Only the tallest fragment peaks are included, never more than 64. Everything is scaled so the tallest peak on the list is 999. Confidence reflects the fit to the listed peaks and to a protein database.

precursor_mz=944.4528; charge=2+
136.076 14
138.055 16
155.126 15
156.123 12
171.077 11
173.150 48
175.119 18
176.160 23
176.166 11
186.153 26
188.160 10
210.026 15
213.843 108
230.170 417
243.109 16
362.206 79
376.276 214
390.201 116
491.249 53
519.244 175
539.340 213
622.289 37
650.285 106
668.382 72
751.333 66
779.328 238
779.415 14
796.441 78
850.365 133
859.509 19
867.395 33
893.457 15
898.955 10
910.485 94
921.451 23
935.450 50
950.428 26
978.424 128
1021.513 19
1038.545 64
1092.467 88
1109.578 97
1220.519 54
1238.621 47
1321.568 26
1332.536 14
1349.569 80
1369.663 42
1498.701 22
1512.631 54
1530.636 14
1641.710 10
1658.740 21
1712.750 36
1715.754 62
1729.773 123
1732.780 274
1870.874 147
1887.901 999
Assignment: [TMT6plex]-C[Carbamidomethyl]EMEAQNQEYK[TMT6plex] (prob. 0.99)
Mods: a TMT 6/10/11-plex tag on the N-terminus, carbamidomethylation on C1 and a TMT 6/10/11-plex tag on K11
Chemical formula: C73[13C]8H128N18[15N]2O27S2
Calculated mass: 1886.8908 Da
Precursor error: +0.1 ppm
Cleavages seen: 10 of 10
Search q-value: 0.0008
Taxon: Homo sapiens
Fragment ions:
y1	376.276
y2	539.340
y3	668.382
y4	796.441
y5	910.485
y6	1038.545
y7	1109.578
y8	1238.621
y9	1369.663
y10	1498.701
b1	390.201
b2	519.244
b3	650.285
b4	779.328
b5	850.365
b6	978.424
b7	1092.467
b8	1220.519
b9	1349.569
b10	1512.631
y4-NH3	779.415
y5-NH3	893.457
y6-NH3	1021.513
b9-NH3	1332.536
a1	362.206
a2	491.249
a3	622.289
a4	751.333
a6	950.428
a9	1321.568
parent-H2O++	935.450
parent	1887.901
internal QN	243.109
imm(Y)	136.076
whole tag	230.170

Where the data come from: Derived from Homo sapiens. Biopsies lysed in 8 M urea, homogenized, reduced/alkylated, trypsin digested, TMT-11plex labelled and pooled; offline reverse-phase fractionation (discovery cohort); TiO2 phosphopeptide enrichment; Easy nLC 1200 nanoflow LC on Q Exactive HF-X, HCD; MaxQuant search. Conditions of this sample: material: esophageal biopsy; multiplexed: Barrett's esophagus, paired adjacent normal and non-Barrett's control biopsies. The digesting enzyme was trypsin. Source instrument: Q Exactive HF-X. The software merged each recognised isotope cluster into one peak at charge 1.